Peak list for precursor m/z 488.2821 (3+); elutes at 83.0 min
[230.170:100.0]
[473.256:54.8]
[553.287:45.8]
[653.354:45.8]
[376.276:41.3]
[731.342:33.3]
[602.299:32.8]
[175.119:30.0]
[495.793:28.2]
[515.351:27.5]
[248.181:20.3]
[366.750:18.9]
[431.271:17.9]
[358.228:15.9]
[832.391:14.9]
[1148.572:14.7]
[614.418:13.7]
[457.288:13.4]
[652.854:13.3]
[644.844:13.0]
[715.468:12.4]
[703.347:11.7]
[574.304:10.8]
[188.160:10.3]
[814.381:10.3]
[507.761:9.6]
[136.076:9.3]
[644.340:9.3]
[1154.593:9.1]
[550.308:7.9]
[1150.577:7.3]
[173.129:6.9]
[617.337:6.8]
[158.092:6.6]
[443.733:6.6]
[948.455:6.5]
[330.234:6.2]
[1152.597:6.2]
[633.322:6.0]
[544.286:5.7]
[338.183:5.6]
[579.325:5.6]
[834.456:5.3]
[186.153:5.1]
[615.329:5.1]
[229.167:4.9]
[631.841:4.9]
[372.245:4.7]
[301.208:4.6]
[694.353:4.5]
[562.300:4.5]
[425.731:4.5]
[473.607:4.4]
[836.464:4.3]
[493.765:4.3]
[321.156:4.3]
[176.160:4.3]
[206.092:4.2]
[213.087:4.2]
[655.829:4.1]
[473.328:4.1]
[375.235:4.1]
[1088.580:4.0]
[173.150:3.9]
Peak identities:
- 230.170: intact tag
- 330.234: a1
- 358.228: b1
- 366.750: y4^2
- 376.276: y1
- 431.271: y5^2
- 473.256: b2
- 495.793: y6^2
- 515.351: y2-NH3
- 544.286: b7^2
- 574.304: a3
- 602.299: b3
- 614.418: y3-NH3
- 703.347: a4
- 715.468: y4-NH3
- 731.342: b4
- 814.381: b5-H2O
- 832.391: b5
- 1088.580: y7-NH3
Best match: [+229.1629]-QDEETVRK[+229.1629], probability 0.99
Modifications: a TMT 6/10/11-plex tag on the N-terminus and a TMT 6/10/11-plex tag on K8 | Calculated monoisotopic mass: 1461.8193 Da | Precursor error: +3.5 ppm | Share of listed intensity explained: 53% | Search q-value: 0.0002 | Taxon: Homo sapiens | Order taken from the database: V6-R7

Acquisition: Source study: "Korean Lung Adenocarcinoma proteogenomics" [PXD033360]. The sample under study is from Homo sapiens. The protease used was trypsin. The mass spectrometer used was Q Exactive, with HCD as the fragmentation method.